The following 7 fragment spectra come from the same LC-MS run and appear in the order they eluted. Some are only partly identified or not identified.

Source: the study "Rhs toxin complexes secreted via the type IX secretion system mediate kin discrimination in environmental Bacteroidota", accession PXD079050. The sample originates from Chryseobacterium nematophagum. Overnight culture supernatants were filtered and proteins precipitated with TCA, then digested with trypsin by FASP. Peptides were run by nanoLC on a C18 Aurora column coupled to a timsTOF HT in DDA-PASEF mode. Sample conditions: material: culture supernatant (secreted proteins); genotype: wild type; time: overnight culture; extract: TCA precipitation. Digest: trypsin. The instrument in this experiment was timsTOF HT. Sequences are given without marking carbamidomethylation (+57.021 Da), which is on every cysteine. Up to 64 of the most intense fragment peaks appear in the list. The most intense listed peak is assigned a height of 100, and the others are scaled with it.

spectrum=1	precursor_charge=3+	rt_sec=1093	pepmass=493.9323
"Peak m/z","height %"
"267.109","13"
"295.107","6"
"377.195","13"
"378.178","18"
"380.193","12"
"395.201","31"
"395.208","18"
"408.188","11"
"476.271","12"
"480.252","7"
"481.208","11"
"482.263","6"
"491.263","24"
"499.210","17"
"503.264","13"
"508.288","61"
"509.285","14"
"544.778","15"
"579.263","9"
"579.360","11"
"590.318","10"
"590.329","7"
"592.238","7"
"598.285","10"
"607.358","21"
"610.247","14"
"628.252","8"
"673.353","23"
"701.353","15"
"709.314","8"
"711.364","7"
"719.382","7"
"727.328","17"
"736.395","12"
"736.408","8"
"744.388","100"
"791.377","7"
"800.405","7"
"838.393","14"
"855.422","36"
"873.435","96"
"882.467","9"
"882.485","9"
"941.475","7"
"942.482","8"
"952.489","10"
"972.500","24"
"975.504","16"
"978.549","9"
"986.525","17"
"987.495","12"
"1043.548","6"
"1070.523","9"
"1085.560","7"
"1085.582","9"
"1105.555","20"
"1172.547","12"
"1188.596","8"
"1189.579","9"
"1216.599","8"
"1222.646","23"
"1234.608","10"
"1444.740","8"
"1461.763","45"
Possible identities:
1) KEHLVEAT(-h2o)NTEVK - 90%
Identified fragments: 267.109 int. EH, 377.195 b3-18, 378.178 b3-17, 380.193 int. EHL, 395.201 b3, 476.271 y4, 491.263 b4-17, 508.288 b4, 544.778 b10-17(2+), 579.360 a5, 590.318 y5, 590.329 b5-17, 607.358 b5, 673.353 y6, 719.382 b6-17, 736.395 b6, 744.388 y7, 855.422 y8-18, 873.435 y8, 972.500 y9, 987.495 b9-17, 1085.582 y10, 1105.555 b10, 1216.599 b11-18, 1222.646 y11, 1234.608 b11

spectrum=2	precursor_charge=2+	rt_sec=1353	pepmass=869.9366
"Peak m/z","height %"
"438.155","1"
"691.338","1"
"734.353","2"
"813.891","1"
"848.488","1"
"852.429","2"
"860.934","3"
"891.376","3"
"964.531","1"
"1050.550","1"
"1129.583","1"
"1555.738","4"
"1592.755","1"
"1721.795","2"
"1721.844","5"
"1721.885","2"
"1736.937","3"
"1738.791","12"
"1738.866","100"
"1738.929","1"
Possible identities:
1) LASSSENSN(deam)GKQFIQK - 85%
Identified fragments: 734.353 y13(2+), 848.488 y7, 860.934 parent-18(2+), 891.376 b9, 1050.550 y9, 1592.755 b15

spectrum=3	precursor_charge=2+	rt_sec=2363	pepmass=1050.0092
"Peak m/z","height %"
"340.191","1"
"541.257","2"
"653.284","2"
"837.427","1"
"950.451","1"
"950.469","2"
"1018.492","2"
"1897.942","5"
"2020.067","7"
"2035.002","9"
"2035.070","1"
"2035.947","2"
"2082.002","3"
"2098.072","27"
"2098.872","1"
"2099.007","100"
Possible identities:
1) SNPELMQKYELLEM(ox)Q(deam)TK - 35%
Identified fragments: 541.257 b5, 653.284 y5, 1897.942 y15, 2099.007 parent

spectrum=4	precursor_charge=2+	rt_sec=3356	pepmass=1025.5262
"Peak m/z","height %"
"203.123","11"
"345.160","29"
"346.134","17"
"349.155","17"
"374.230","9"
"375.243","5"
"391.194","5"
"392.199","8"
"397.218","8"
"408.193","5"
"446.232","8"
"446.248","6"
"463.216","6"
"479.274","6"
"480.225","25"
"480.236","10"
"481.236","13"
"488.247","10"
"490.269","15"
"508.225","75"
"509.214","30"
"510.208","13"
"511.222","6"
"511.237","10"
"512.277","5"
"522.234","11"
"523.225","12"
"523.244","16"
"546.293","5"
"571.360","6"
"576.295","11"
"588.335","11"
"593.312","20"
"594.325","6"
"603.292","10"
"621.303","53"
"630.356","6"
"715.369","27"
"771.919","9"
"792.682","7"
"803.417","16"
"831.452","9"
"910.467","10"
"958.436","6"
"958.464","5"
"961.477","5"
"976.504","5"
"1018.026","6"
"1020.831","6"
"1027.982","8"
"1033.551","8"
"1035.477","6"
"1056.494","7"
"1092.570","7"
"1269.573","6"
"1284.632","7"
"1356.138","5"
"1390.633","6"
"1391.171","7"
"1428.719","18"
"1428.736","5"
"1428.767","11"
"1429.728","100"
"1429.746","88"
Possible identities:
1) MVNYIPIEGMVSQNVLN(deam)K - 35%
2) MVNYIPIEGMVSQN(deam)VLNK - 30%
Identified fragments, taking the likeliest candidate: 203.123 a2, 345.160 b3, 480.225 a4, 490.269 int. VNYI, 508.225 b4, 588.335 y5, 593.312 a5, 603.292 b5-18, 621.303 b5, 715.369 y13(2+), 771.919 y14(2+), 803.417 y7, 831.452 b7, 910.467 y16(2+), 1033.551 y9, 1429.728 y13

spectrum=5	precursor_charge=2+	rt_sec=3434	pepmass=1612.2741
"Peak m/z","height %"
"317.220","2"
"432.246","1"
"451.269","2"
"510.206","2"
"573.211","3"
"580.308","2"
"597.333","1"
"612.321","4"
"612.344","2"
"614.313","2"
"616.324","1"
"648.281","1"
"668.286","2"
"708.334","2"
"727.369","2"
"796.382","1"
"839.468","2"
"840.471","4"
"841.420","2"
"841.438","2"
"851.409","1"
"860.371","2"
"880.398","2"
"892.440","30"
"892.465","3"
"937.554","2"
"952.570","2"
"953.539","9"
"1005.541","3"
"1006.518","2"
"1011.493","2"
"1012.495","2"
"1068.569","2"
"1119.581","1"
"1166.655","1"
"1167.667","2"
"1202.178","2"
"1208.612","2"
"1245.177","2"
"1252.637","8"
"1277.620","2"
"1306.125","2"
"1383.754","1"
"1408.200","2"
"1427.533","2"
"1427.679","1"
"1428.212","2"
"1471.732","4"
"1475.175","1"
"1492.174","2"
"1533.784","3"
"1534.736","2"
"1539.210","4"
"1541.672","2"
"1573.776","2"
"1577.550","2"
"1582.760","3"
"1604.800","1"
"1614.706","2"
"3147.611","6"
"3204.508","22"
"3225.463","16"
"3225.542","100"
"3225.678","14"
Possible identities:
1) IEQQIN(deam)ILN(deam)ADFAGTNSDASNIPSEFDAVK - 40%
2) IEQQIN(deam)ILNADFAGTN(deam)SDASNIPSEFDAVK - 10%
3) IEQ(deam)QINILN(deam)ADFAGTNSDASNIPSEFDAVK - 10%
4) IEQQ(deam)INILN(deam)ADFAGTNSDASNIPSEFDAVK - 10%
Identified fragments, taking the likeliest candidate: 317.220 y3, 432.246 y4, 612.344 b5, 727.369 b6, 892.440 y8, 953.539 b8, 1005.541 y9, 1068.569 b9, 1119.581 y10, 1277.620 y12

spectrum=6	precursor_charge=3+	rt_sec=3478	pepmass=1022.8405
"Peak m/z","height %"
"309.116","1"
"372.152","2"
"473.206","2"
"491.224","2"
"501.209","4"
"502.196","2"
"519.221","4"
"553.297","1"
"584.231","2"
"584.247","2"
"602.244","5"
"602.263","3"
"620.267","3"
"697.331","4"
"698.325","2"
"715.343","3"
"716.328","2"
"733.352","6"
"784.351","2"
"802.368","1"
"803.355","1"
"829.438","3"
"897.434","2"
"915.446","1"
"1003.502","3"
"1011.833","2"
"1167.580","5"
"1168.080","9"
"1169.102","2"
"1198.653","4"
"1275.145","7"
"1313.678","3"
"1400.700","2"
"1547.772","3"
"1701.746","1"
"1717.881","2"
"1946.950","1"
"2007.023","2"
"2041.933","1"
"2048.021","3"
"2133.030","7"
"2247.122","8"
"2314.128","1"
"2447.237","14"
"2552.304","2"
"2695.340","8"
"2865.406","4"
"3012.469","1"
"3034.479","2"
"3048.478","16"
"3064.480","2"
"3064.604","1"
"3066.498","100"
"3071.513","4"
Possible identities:
1) EAGNFTISLEGTEGLFSN(deam)GQAIYLYDKK - 90%
Identified fragments: 372.152 b4, 491.224 a5, 501.209 b5-18, 502.196 b5-17, 519.221 b5, 553.297 y4, 602.263 b6-18, 620.267 b6, 715.343 b7-18, 716.328 b7-17, 733.352 b7, 802.368 b8-18, 803.355 b8-17, 1167.580 y21(2+), 1168.080 y21(2+) M+1, 1198.653 y10, 1313.678 y11, 1400.700 y12, 1547.772 y13, 1717.881 y15, 2247.122 y20, 2447.237 y22, 2695.340 y24, 3066.498 parent

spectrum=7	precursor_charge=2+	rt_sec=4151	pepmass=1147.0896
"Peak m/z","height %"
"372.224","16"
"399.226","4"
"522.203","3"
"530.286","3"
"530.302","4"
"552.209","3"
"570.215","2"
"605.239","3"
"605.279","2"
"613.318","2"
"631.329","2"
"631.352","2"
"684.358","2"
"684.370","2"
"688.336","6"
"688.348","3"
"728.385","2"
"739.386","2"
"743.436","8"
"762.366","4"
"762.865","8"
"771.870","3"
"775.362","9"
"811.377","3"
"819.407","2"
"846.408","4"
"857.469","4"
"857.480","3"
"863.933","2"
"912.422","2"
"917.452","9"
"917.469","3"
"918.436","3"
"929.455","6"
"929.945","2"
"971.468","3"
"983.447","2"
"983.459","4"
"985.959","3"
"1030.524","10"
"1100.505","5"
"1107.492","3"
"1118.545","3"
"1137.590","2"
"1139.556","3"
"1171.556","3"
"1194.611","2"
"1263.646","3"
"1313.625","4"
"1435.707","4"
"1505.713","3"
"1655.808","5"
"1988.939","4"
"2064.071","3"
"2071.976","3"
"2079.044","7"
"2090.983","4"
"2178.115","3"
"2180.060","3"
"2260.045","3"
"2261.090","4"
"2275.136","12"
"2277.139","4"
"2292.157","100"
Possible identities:
1) ITSQVTLNGNAYIAASGCVPQK via the M+1 peak - 85%
Identified fragments: 372.224 y3, 613.318 b6-17, 631.329 y5, 688.348 y6, 743.436 b7, 775.362 y7, 846.408 y8, 857.469 b8, 917.452 y9, 1030.524 y10, 1137.590 parent-18(2+), 1435.707 y14, 2292.157 parent